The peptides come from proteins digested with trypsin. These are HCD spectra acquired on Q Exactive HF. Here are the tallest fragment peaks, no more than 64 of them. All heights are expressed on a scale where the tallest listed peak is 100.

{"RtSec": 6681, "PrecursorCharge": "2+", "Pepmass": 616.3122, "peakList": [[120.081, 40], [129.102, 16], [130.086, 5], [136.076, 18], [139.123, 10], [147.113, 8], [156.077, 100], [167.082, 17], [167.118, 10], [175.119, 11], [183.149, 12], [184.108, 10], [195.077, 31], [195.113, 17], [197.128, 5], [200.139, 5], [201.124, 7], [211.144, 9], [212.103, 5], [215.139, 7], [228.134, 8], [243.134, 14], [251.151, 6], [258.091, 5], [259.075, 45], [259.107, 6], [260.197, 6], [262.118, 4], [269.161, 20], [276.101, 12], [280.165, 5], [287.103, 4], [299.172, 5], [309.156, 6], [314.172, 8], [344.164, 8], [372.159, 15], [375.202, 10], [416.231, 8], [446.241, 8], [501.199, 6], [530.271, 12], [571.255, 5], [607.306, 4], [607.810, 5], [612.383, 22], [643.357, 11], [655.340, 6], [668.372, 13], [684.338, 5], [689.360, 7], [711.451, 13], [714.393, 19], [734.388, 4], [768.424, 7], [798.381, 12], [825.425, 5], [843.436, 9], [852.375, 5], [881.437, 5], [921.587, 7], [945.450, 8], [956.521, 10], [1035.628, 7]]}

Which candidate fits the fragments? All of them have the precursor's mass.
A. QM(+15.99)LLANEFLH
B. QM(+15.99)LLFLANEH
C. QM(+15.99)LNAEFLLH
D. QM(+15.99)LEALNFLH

Option: D; peptide: QM(+15.99)LEALNFLH. A count of matched b and y ions gives 6 for A, 4 for B, 5 for C and 9 for D.

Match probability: 99%
Peaks accounted for:
  120.081 imm(F)
  156.077 y1
  200.139 internal-LN-CO
  212.103 b2-CH4SO
  215.139 internal-LE-CO
  228.134 internal-LN
  243.134 internal-LE
  251.151 y2-H2O
  258.091 b2-H2O
  259.075 b2-NH3
  262.118 internal-NF
  269.161 y2
  276.101 b2
  299.172 internal-ALN
  314.172 internal-LEA
  372.159 b3-NH3
  375.202 internal-LNF
  416.231 y3
  446.241 internal-ALNF
  501.199 b4-NH3
  530.271 y4
  571.255 b5-H2O
  607.306 precursor-H2O^2
  607.810 precursor-H2O^2 iso1
  643.357 y5
  684.338 b6-H2O
  714.393 y6
  798.381 b7-H2O
  825.425 y7-H2O
  843.436 y7
  945.450 b8-H2O
  956.521 y8